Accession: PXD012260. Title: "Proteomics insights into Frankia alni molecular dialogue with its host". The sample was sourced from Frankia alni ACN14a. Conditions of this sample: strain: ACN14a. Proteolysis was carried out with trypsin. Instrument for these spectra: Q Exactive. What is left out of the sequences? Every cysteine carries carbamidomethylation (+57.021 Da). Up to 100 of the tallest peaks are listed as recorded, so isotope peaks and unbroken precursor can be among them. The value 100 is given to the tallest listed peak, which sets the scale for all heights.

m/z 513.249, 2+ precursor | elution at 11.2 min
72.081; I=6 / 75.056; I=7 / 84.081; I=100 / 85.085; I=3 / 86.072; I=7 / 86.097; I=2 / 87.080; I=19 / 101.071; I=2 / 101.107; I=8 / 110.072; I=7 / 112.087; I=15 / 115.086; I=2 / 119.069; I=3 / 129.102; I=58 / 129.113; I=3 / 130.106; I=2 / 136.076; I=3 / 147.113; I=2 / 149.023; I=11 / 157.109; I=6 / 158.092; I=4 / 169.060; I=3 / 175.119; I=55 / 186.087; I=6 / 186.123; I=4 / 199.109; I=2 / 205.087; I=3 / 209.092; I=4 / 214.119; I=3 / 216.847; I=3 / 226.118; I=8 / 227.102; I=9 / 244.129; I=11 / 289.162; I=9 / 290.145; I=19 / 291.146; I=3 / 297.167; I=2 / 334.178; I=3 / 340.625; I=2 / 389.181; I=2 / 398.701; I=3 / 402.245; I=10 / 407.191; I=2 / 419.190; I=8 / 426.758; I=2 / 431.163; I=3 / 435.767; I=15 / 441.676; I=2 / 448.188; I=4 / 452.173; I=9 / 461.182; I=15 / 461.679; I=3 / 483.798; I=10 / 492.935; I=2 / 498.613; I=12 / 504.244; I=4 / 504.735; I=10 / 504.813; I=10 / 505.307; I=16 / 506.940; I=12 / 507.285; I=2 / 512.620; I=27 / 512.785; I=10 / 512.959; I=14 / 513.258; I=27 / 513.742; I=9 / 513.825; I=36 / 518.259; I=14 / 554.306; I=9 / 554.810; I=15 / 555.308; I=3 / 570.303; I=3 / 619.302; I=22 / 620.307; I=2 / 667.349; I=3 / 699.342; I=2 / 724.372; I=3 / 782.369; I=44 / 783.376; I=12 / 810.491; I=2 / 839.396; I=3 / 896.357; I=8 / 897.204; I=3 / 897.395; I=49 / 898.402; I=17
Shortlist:
1. KDYTVEDR - very strong, 99%
Calculated mass: 1024.4825 Da
Matched intensity: 48%
Bonds covered: 7 of 7
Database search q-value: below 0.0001
From protein: NAD kinase (nadK, Q0RFC4)
Protein's organism: Frankia alni
Measured neutral mass: 1024.483 Da
Stretches of unproven order: none
Matched peaks: immonium V 72.081, immonium K-NH3 84.081, immonium K-NH3 M+1 85.085, a(1) 101.107, immonium R-NH3 112.087, immonium R 129.113, immonium Y 136.076, y(1)-H2O 157.109, y(1)-NH3 158.092, y(1) 175.119, b(2)-H2O 226.118, b(2)-NH3 227.102, b(2) 244.129, y(2) 290.145, y(2) M+1 291.146, b(3)-H2O 389.181, b(3) 407.191, y(3) 419.190, precursor-H2O^2+ 504.244, precursor-NH3^2+ 504.735, y(4) 518.259, y(5) 619.302, y(5) M+1 620.307, y(6) 782.369, y(6) M+1 783.376, y(7) 897.395, y(7) M+1 898.402